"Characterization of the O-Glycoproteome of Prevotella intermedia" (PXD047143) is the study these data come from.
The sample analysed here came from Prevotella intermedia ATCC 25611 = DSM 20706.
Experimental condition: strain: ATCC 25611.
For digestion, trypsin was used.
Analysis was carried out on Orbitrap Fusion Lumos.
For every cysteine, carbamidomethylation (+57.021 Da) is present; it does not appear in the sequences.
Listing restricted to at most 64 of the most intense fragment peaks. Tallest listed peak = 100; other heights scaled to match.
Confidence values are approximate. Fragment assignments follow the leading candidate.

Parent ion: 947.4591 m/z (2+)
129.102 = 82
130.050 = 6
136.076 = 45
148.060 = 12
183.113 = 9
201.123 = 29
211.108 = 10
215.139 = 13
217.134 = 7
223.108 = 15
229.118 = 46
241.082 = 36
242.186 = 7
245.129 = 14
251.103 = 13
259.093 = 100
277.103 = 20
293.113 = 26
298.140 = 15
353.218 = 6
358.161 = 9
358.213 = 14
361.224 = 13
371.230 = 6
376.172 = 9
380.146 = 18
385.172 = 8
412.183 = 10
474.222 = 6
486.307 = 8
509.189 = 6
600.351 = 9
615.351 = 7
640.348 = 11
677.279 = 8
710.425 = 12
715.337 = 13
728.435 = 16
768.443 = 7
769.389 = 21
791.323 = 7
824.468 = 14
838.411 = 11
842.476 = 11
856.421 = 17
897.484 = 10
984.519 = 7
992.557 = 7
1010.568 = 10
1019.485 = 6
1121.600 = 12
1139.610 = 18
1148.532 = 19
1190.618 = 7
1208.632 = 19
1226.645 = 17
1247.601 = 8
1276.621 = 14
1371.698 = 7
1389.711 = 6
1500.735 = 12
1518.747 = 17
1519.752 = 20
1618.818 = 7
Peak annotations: 130.050 y1-H2O | 136.076 imm Y | 148.060 y1 | 201.123 int(EV-CO) | 211.108 int(EV-H2O) | 215.139 a2 | 217.134 int(PF-CO) | 223.108 int(SY-CO) | 229.118 int(EV) | 242.186 int(LK) | 245.129 int(PF) | 251.103 int(SY) | 259.093 y2-H2O | 277.103 y2 | 293.113 int(YE) | 298.140 int(PAE) | 353.218 b3-H2O | 358.161 y3-H2O | 358.213 int(PFL) | 371.230 b3 | 376.172 y3 | 380.146 int(ESY) | 385.172 int(PAES) | 486.307 int(LKPF) | 509.189 int(ESYE) | 615.351 b5 | 677.279 int(PAESYE) | 710.425 b6-H2O | 728.435 b6 | 824.468 b8-H2O | 842.476 b8 | 992.557 b10-H2O | 1010.568 b10 | 1121.600 b11-H2O | 1139.610 b11 | 1208.632 b12-H2O | 1226.645 b12 | 1371.698 b13-H2O | 1389.711 b13 | 1500.735 b14-H2O | 1518.747 b14 | 1519.752 b14 M+1
Hits:
#1 ELKPFLGGPAESYEVEE 99%
Modifications: none
Backbone bonds with an ion: 11 of 16
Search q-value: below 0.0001
Measured neutral mass: 1892.904 Da